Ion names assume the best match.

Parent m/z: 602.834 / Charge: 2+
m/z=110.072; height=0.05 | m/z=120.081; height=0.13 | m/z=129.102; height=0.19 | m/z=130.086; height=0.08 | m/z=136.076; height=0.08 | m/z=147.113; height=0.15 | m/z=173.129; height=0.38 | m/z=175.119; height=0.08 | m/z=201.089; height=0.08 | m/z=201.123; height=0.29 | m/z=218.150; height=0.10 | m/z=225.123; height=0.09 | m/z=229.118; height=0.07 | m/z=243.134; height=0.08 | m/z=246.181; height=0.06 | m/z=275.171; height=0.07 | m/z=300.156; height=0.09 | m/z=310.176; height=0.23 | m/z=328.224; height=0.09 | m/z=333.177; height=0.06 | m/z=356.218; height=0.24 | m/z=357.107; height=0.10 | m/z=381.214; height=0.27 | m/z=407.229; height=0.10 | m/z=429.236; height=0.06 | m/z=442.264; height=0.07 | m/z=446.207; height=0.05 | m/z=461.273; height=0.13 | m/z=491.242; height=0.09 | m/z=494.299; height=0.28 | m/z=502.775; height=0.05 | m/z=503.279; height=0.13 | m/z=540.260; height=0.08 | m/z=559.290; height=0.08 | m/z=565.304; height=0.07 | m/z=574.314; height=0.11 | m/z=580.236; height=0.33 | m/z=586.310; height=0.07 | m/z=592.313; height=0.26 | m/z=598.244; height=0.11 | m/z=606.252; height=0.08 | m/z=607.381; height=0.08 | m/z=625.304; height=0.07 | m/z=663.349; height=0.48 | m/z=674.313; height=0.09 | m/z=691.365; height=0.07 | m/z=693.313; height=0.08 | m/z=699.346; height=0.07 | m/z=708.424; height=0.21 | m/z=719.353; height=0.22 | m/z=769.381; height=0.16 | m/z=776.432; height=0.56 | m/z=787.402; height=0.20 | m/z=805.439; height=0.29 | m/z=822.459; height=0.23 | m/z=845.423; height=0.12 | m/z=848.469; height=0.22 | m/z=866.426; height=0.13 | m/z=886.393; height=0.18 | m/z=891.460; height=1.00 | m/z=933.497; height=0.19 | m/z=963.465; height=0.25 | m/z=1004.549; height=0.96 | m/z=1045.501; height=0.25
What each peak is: y1-H2O+ at 129.102, y1-NH3+ at 130.086, y1+ at 147.113, a2+ at 173.129, b2+ at 201.123, y2+ at 218.150, internal ID at 229.118, internal DLA at 300.156, y3+ at 333.177, b4+ at 429.236, internal AMKD at 446.207, y4+ at 461.273, y9++ at 502.775, y5+ at 592.313, y6+ at 663.349, y7+ at 776.432, y8+ at 891.460, y9+ at 1004.549
ID: TVIDLAMKDAK
Assignment confidence: 0.99
Modifications: none | Chemical formula: C52H93N13O17S | Cleavages seen: 9 of 10 | Measured neutral mass: 1203.653 Da | Order not shown by the fragments: T1-V2

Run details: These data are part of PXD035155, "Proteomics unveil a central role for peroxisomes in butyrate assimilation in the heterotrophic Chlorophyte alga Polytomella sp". Source species: Polytomella sp. SAG 198.80. Sample details: strain: SAG 198.80; material: cells; medium: HBP medium with butyrate (1 gC/L); time: exponential growth phase. Enzyme used for proteolysis: trypsin. MS/MS acquired on Q Exactive HF.